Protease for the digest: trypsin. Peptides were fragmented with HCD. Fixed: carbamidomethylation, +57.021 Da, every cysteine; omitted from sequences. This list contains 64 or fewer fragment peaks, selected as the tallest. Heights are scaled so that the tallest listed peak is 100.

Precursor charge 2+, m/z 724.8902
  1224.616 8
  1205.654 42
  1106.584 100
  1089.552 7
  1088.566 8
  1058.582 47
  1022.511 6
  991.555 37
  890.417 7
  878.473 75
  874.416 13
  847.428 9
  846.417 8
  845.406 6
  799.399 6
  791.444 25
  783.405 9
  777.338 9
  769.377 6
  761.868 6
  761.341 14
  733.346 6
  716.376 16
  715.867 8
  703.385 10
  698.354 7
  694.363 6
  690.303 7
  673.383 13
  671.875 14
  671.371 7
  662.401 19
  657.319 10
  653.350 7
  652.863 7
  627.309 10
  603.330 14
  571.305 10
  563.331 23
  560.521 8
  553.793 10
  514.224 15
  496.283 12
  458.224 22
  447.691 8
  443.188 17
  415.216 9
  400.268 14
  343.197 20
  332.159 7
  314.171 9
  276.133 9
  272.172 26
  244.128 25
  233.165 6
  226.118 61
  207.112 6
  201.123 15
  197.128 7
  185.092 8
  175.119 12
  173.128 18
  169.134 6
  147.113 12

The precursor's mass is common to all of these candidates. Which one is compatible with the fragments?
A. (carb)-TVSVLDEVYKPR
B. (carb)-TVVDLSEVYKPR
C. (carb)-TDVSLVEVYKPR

The answer is B.

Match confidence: 99%
Interpreted peaks: int(LS-CO) at 173.128, y_1 at 175.119, int(LS) at 201.123, b_2-H2O at 226.118, b_2 at 244.128, y_2 at 272.172, int(VVD) at 314.171, b_3 at 343.197, y_3 at 400.268, int(VDLS) at 415.216, b_4 at 458.224, y_8++ at 496.283, y_9++ at 553.793, y_4 at 563.331, b_5 at 571.305, y_10++ at 603.330, y_11++ at 652.863, y_5 at 662.401, precursor-NH3++ at 716.376, b_7-H2O at 769.377, y_6 at 791.444, y_7 at 878.473, y_8 at 991.555, y_9-H2O at 1088.566, y_9-NH3 at 1089.552, y_9 at 1106.584, y_10 at 1205.654